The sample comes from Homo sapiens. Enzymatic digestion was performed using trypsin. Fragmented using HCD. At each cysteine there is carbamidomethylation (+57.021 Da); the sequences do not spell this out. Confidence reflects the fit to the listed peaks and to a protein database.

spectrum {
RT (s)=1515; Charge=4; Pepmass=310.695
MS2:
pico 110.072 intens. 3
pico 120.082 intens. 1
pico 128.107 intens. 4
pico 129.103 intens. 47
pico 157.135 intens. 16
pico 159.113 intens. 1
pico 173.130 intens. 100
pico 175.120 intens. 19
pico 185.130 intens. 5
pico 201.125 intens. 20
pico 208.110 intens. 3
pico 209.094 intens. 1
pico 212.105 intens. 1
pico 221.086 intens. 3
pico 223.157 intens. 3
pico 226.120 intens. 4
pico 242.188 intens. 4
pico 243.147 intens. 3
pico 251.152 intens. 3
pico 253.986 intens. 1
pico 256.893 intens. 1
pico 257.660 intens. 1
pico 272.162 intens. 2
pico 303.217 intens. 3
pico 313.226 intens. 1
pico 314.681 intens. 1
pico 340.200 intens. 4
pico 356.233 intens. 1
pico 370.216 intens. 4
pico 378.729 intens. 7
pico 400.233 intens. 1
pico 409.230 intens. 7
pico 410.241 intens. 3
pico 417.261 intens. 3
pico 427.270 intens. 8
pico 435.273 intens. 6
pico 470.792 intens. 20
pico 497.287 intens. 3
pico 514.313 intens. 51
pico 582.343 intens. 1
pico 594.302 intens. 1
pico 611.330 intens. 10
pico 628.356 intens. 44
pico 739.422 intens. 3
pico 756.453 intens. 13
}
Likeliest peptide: VSLALKNPNKR
Match confidence: high, 99%
Mods: none
Chemical formula: C54H98N18O15
Monoisotopic mass: 1238.7459 Da
Backbone bonds with an ion: 8 of 10
Measured neutral mass: 1238.751 Da
Labelled peaks:
SL-CO internal 173.130
y4 514.313
y5 628.356
SL internal 201.125
y8^2 470.792
y1 175.120
LA-CO internal 157.135
y6 756.453
y5-NH3 611.330
ALKN internal 427.270
y6^2 378.729
y7^2 435.273
LA internal 185.130
LK internal 242.188
KNP internal 340.200
y6-NH3^2 370.216
KN internal 243.147
y2 303.217
y6-NH3 739.422
y4-NH3 497.287
y3 417.261
SLA internal 272.162
LKN internal 356.233
a2 159.113
y3-NH3 400.233
y4^2 257.660
ALK internal 313.226
y5^2 314.681
NP internal 212.105